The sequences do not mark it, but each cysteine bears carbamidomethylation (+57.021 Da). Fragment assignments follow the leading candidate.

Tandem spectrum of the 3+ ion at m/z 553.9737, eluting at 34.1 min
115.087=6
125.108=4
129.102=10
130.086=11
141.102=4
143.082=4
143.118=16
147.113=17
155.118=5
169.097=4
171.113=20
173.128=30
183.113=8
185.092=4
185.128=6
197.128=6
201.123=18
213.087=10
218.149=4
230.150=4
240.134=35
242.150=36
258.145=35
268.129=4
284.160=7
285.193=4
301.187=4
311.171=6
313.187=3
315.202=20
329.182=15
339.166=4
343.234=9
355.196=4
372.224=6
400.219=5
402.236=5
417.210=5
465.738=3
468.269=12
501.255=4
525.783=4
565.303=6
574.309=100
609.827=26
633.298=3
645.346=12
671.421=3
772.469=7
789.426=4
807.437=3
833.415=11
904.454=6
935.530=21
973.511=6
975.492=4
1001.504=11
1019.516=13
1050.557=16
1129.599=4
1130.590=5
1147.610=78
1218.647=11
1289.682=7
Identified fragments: y(10)^2 (574.309) | y(10) (1147.610) | int GLA (242.150) | b(3)-H2O (240.134) | b(3) (258.145) | a(2) (173.128) | y(11)^2 (609.827) | y(8) (935.530) | y(3) (315.202) | int GL (171.113) | b(2) (201.123) | y(1) (147.113) | y(9) (1050.557) | int GL-CO (143.118) | int SGLA (329.182) | y(8)^2 (468.269) | y(12)^2 (645.346) | y(11) (1218.647) | y(1)-NH3 (130.086) | int PD (213.087) | y(1)-H2O (129.102) | b(2)-H2O (183.113) | y(12) (1289.682) | y(7) (772.469) | int LA (185.128) | y(10)-H2O^2 (565.303) | int AA-CO (115.087) | y(10)-NH3 (1130.590) | y(4) (402.236) | int AP-CO (141.102) | int AA (143.082) | y(2) (218.149) | int AP (169.097) | int SP (185.092) | y(10)-H2O (1129.599) | y(9)^2 (525.783) | a(3) (230.150) | int PDYTR (633.298) | int GLAA (313.187) | y(6) (671.421)
Matches:
- LSGLAAPDYTRLSPAK, probability 99%
Calculated mass: 1658.8992 Da
Matched intensity: 82%
Neutral mass: 1658.899 Da

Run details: Sample details: run type: standard. The fragmentation method was HCD. No biological sample was used; the peptides were synthesised.